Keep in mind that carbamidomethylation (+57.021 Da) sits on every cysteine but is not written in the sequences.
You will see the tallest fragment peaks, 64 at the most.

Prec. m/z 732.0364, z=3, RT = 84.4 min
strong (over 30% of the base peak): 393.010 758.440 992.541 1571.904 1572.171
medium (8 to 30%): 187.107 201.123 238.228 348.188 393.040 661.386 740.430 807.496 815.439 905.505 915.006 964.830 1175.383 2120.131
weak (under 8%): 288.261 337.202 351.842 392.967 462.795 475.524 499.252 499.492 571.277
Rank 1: DVNGIQEDAFLSFPSLINSK, 90%
Modified residues: none
Monoisotopic mass: 2193.0954 Da
Bond coverage: 6 of 19
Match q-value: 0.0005
Precursor neutral mass: 2193.087 Da
Order not shown by the fragments: D1-I5, Q6-L11, S15-I17, N18-K20
Interpreted peaks: a2 187.107; y3 348.188; b5 499.252; y6 661.386; y7-H2O 740.430; y7 758.440; y8 905.505; y9 992.541

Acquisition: The sample comes from Schistosoma mansoni. The sample: material: esophageal fragment of adult worm; time: adult, 45 days after mouse infection. Digestion was done with trypsin. Spectrometer: Q Exactive HF.